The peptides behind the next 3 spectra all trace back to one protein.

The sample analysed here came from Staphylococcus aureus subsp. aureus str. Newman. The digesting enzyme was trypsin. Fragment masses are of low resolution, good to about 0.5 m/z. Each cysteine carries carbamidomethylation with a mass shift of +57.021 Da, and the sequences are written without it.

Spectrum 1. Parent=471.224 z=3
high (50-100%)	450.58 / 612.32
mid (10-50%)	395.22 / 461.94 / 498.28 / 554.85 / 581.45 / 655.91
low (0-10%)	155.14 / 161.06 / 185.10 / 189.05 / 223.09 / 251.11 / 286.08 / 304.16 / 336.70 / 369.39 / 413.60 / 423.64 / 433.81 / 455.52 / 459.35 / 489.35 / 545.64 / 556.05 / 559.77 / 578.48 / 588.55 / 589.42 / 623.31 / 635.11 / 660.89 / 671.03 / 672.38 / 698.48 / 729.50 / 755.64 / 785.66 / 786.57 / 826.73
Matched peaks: y1 +K(+8.01) 155.14; y6 672.38; y6++ 336.70; y8++ +GH 433.81; y9++ +E 498.28; y10++ +I 554.85; y11++ +D 612.32; y12++ +S 655.91; b2 +TS 189.05; b3 +D 304.16; b3-H2O 286.08; a2 161.06
Potential peptides:
- TSDIEGHPEFSGK(+8.01) 0.99

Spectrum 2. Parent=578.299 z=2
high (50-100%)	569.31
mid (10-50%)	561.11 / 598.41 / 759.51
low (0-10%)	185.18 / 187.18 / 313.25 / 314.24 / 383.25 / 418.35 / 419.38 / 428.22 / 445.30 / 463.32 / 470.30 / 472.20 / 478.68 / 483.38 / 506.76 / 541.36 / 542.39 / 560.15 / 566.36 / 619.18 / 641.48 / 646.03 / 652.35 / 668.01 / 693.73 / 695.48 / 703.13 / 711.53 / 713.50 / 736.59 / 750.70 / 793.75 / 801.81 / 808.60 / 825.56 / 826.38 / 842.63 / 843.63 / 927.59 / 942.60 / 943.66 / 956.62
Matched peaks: y5 483.38; y6 +D 598.41; y7 +I 711.53; y9 +MN 956.62; b4-NH3 428.22; b5-NH3 541.36; p-H2O++ 569.31; b5-NH3 13C 542.39
Potential peptides:
- QAMNIDGLGTK(+8.01) 0.99

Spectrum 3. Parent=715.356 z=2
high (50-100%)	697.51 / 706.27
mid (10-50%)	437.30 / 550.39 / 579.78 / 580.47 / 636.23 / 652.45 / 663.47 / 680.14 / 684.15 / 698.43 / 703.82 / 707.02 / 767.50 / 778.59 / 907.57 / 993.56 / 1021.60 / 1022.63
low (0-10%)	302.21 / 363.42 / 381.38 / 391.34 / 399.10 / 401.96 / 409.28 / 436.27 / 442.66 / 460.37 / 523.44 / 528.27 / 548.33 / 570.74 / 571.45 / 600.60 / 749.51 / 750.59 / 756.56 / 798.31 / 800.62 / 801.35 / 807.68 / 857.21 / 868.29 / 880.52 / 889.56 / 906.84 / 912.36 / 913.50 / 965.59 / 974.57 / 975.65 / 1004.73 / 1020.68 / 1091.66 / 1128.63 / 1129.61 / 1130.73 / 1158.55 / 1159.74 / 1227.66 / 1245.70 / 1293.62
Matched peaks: y3 +HDR(+10.01) 437.30; y4 +I 550.39; y5 +L 663.47; y6 +D 778.59; y7 +E 907.57; y8 +N 1021.60; y9++ +H 579.78; y11++ +SL 680.14; b4 409.28; b5 +N 523.44; b6 +E 652.45; b7 +D 767.50; b8 +L 880.52; b9 +I 993.56; b10 +H 1130.73; b11 +D 1245.70; y7-H2O 889.56; b4-H2O 391.34; b7-H2O 749.51; b9-H2O 975.65; b11-H2O 1227.66; a9 965.59; p-H2O++ 706.27; y8 13C 1022.63
Potential peptides:
- ASLHNEDLIHDR(+10.01) 0.99

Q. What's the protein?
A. DNA ligase (ligA, A6QID2).

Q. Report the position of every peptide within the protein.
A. ASLHNEDLIHDR (349-360), QAMNIDGLGTK (439-449), TSDIEGHPEFSGK (582-594).

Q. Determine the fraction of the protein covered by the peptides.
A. Sequence coverage is 5% (36 of 667 residues).